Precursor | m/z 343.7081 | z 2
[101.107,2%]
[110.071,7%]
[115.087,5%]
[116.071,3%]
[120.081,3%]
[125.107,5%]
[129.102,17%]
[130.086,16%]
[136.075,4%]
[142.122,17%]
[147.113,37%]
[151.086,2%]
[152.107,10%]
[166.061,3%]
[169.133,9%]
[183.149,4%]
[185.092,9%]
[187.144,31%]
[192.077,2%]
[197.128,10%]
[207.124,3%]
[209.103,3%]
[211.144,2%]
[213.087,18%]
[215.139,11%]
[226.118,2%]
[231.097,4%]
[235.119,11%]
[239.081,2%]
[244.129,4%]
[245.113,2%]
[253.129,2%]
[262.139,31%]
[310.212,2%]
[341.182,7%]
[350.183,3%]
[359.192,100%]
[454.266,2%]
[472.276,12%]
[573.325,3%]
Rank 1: unknown
Neutral mass: 685.402 Da

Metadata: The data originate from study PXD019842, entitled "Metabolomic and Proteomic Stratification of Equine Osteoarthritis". Sample from Equus caballus. Conditions of this sample: material: synovial fluid; extract: ProteoMiner depleted. For digestion, trypsin was used. Instrument used: Q Exactive.